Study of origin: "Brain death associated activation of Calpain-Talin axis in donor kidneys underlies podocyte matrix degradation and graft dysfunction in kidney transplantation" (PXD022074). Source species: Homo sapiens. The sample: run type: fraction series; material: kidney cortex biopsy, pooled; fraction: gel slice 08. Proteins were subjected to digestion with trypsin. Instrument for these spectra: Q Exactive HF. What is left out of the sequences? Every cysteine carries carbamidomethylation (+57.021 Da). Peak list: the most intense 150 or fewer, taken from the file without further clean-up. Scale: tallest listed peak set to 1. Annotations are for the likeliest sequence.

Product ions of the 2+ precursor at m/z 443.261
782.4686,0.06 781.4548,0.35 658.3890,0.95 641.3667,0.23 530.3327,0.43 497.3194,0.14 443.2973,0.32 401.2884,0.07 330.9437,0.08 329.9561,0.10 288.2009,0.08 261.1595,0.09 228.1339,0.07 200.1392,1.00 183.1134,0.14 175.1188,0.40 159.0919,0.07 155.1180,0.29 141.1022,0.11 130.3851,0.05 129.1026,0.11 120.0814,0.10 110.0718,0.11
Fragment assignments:
175.1188  y1 +R
288.2009  y2 +L
401.2884  y3 +L
530.3327  y4 +E
658.3890  y5 +Q
228.1339  b2 +NI
641.3667  y5-NH3
200.1392  a2
Proposed sequence: NIQELLR
Confidence in the match: 98%
Calculated mass: 884.5080 Da; Explained intensity: 60%; Bonds covered: 5 of 6; Stretches of unproven order: N1-I2